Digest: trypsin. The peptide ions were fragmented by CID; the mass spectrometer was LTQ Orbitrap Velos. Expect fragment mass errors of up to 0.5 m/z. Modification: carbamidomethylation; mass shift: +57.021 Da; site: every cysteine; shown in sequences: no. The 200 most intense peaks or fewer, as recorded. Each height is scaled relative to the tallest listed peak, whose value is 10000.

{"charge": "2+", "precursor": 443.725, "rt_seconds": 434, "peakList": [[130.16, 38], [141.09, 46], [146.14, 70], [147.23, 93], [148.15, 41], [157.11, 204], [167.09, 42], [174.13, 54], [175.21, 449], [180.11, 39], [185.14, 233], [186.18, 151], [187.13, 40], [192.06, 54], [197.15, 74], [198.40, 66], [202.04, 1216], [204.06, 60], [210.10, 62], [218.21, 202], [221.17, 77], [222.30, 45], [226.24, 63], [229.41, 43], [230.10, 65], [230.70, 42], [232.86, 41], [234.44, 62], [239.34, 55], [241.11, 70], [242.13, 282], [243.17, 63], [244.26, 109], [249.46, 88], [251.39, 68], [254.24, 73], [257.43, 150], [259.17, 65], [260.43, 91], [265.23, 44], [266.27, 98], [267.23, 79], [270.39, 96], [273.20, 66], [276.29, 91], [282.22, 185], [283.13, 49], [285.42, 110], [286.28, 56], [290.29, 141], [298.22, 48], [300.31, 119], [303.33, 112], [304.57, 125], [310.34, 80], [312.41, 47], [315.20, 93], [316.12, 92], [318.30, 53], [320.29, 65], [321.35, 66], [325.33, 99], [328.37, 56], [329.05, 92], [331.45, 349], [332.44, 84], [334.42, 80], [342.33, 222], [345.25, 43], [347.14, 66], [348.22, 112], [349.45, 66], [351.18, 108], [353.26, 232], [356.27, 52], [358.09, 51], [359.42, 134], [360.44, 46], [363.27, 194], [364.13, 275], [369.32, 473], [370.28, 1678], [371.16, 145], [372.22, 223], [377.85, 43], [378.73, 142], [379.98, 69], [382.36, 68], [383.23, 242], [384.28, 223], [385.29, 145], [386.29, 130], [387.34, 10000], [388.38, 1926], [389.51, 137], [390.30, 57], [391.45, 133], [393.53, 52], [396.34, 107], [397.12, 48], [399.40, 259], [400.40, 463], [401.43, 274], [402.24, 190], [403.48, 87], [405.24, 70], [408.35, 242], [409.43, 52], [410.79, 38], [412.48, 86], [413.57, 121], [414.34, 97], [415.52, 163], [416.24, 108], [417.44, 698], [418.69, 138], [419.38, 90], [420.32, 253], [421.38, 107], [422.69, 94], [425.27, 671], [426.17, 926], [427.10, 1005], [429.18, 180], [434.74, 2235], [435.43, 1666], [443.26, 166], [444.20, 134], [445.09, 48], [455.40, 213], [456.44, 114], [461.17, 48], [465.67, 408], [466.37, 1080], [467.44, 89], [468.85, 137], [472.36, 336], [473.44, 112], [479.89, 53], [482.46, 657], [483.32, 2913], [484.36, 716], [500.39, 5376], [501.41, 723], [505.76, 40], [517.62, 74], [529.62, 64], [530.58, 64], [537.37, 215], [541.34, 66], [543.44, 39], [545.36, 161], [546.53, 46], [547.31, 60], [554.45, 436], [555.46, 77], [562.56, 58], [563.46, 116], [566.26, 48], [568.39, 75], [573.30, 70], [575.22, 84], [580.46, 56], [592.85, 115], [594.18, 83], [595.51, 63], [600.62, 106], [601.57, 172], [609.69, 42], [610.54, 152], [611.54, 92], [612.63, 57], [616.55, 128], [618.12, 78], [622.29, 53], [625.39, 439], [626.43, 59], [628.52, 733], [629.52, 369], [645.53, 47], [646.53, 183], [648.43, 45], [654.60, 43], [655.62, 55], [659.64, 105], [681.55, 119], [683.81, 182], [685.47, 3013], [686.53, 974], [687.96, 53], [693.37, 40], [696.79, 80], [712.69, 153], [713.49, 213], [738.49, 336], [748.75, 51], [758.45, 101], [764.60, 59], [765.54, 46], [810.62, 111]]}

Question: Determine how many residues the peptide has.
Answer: The peptide has 8 residues.

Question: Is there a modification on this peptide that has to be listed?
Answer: No, none.

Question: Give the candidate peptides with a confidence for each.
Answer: SNGQLPDR
Chance of being right: 99%

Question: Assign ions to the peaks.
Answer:
- 175.21: y1
- 185.14: b2-NH3
- 202.04: b2
- 242.13: b3-NH3
- 370.28: b4-NH3 or y3-NH3
- 387.34: y3
- 388.38: y3 13C
- 400.40: y7^2+
- 434.74: precursor-H2O^2+
- 472.36: a5
- 483.32: b5-NH3 or y4-NH3
- 500.39: y4
- 501.41: y4 13C
- 628.52: y5
- 629.52: y5 13C
- 685.47: y6
- 686.53: y6 13C

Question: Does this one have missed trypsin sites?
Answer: There are none.

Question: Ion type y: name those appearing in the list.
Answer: y1, y3, y4, y5, y6 and y7.

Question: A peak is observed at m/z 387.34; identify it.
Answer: m/z 387.34 represents y3, namely the last 3 residues (PDR), charge 1+.